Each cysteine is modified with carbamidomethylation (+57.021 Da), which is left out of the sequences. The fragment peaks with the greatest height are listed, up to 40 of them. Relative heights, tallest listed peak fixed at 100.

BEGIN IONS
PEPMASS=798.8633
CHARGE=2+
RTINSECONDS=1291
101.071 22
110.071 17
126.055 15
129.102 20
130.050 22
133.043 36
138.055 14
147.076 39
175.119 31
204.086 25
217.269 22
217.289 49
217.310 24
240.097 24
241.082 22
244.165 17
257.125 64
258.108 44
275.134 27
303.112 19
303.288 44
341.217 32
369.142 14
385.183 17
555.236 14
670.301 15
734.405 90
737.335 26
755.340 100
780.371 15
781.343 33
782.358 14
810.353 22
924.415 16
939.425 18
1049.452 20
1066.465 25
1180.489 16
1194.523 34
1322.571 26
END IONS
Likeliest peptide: AACEQLHQQQQQQ
Match confidence: 99%
Lower-ranked matches: none
Molecular formula: C63H101N23O24S; Mass error: +0.6 ppm; Bonds covered: 7 of 12; Taxon: Homo sapiens; Neutral mass: 1595.712 Da; Order not fixed by the main ion series: A1-C3, E4-L6
Peak assignments: 101.071 -> imm(Q); 110.071 -> imm(H); 130.050 -> y1-17; 133.043 -> imm(C(cam)); 147.076 -> y1; 257.125 -> y2-18; 258.108 -> y2-17; 275.134 -> y2; 303.112 -> b3; 385.183 -> y3-18; 782.358 -> a7; 810.353 -> b7; 924.415 -> y7; 1049.452 -> b9-17; 1066.465 -> b9; 1194.523 -> b10; 1322.571 -> b11

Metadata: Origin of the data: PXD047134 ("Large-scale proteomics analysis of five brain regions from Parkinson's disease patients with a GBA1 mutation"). The origin of the sample is Homo sapiens. Sample details: material: brain tissue; clinical group: idiopathic Parkinson's disease. Digestion enzyme: trypsin. The spectra come from Q Exactive HF, and fragmentation was by HCD.